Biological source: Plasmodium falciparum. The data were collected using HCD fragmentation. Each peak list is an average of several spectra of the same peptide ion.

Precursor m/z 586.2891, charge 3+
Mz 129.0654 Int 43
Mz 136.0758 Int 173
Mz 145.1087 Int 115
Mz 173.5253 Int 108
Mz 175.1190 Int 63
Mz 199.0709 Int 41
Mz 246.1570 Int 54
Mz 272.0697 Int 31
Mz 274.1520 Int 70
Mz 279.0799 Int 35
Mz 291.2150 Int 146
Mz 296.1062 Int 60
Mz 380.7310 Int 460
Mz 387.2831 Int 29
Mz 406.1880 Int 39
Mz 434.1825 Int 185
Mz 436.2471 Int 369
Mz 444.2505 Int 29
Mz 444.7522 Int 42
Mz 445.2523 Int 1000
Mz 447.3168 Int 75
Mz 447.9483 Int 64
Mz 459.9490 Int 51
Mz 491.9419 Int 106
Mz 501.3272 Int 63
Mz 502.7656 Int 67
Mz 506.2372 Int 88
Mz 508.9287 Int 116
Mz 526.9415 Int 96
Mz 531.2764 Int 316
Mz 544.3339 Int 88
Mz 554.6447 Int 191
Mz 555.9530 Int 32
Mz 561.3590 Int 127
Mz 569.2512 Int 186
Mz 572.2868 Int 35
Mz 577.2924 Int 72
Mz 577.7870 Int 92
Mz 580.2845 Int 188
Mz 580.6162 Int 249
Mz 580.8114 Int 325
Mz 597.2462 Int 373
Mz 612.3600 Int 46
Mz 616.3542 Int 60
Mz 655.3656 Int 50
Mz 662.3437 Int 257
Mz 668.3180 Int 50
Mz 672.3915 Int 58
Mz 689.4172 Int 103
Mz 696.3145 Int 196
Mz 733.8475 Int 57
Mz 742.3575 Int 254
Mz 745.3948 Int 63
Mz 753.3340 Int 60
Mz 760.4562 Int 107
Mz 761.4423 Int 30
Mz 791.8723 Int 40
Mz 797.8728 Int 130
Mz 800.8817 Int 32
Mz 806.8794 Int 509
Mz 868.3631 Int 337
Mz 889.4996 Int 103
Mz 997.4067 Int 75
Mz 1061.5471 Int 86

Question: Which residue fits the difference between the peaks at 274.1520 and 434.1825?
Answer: The gap equals 160.0305 and corresponds to cysteine (C) with carbamidomethylation, which has a residue mass of 160.0306.

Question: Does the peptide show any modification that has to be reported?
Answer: Yes, it is modified: an iTRAQ 4-plex tag on the N-terminus, carbamidomethylation on C2 and an iTRAQ 4-plex tag on K11.

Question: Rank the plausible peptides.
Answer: (itraq4)-EC(cam)YVGDEAQNK(itraq4)R
ID confidence: 99%
Other possibilities: nothing close

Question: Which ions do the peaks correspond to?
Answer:
136.0758,immonium Y
145.1087,intact tag
175.1190,y1
246.1570,a1
274.1520,b1
380.7310,y5++
406.1880,a2
434.1825,b2
436.2471,y6-H2O++
445.2523,y6++
447.3168,y2
502.7656,y7++
531.2764,y8++
544.3339,y3-NH3
561.3590,y3
569.2512,a3
580.2845,p-H2O+++
580.6162,p-NH3+++
580.8114,y9++
597.2462,b3
662.3437,y10++
668.3180,a4
672.3915,y4-NH3
689.4172,y4
696.3145,b4
733.8475,y11-NH3++
742.3575,y11++
753.3340,b5
760.4562,y5
791.8723,b11++
868.3631,b6
889.4996,y6
997.4067,b7
1061.5471,y8